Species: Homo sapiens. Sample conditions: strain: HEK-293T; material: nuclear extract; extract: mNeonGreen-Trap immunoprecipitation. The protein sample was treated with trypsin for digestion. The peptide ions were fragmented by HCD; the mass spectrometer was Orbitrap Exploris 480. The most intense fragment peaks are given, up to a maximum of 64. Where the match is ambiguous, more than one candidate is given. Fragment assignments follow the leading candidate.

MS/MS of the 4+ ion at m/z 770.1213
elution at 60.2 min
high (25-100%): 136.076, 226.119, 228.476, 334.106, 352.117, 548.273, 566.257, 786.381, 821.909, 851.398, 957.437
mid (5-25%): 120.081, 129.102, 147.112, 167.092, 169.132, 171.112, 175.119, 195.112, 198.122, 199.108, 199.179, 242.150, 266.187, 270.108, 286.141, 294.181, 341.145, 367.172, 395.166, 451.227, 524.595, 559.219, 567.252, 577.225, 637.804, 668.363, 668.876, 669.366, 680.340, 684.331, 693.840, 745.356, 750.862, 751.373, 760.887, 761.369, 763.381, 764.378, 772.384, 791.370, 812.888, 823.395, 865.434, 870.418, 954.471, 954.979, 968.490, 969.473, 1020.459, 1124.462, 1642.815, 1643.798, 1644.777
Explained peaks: 171.112 is a2 | 199.108 is b2 | 242.150 is a3 | 270.108 is internal-PGD | 294.181 is internal-PPV | 334.106 is y3-H2O | 341.145 is internal-PGDA | 352.117 is y3 | 367.172 is internal-QTH | 451.227 is internal-PQPQ | 524.595 is b16 3+ | 548.273 is b17 3+ | 559.219 is y5-H2O | 566.257 is internal-PGDAPQ | 577.225 is y5 | 693.840 is b13 2+ | 750.862 is b15 2+ | 786.381 is b16 2+ | 812.888 is b17-H2O 2+ | 821.909 is b17 2+ | 968.490 is b20 2+ | 1124.462 is y11-H2O | 1642.815 is b17
Peptide call: TPAQLAGHMQTHLGGAAPPVPGDAPQPQPTC(diox) (confidence 40%)